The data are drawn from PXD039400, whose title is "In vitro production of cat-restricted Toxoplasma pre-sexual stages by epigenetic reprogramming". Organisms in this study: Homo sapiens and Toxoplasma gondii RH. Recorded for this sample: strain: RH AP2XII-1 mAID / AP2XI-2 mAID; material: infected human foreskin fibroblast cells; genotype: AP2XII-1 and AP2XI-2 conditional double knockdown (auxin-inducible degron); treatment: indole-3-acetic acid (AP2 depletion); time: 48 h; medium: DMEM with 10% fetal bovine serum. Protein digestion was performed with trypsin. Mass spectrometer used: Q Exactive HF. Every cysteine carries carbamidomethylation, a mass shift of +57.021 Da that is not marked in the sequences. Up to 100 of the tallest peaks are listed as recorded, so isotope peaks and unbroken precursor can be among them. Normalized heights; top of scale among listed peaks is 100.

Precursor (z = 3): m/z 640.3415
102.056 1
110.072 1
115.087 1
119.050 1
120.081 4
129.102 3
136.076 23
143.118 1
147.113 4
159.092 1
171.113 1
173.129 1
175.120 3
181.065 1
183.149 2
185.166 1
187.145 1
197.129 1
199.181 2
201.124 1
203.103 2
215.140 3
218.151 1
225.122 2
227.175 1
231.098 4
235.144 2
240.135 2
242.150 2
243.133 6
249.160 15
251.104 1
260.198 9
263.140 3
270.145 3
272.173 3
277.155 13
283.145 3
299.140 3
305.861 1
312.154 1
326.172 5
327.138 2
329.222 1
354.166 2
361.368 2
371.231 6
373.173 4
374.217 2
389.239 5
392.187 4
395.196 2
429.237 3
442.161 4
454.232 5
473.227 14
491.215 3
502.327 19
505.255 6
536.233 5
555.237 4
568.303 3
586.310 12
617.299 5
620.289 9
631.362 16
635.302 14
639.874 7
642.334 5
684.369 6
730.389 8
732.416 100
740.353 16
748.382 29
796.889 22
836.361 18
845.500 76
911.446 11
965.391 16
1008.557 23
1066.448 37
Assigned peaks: 147.113 [y1 +K], 260.198 [y2 +I], 389.239 [y3 +E], 502.327 [y4 +L], 631.362 [y5 +E], 732.416 [y6 +T], 845.500 [y7 +L], 1008.557 [y8 +Y], 586.310 [y9^2+ +Y], 277.155 [b2 +IY], 748.382 [b7], 911.446 [b8 +Y], 129.102 [y1-H2O], 371.231 [y3-H2O], 730.389 [b7-H2O], 249.160 [a2], 173.129 [internal SL-CO], 187.145 [internal LT-CO], 197.129 [internal LT-H2O], 201.124 [internal SL], 203.103 [internal TE-CO], 215.140 [internal LT], 225.122 [internal EL-H2O], 231.098 [internal TE], 235.144 [internal YV-CO], 243.133 [internal EL], 263.140 [internal YV], 373.173 [internal GSLD], 442.161 [internal DYY], 473.227 [internal TELE], 102.056 [imm E], 136.076 [imm Y]
Call: IYVGSLDYYLTELEIK [highly likely, 95%]
Modifications: none | Bond coverage: 10 of 15 | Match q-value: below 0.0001 | Observed mass: 1918.003 Da | Order taken from the database: I1-Y2, V3-D7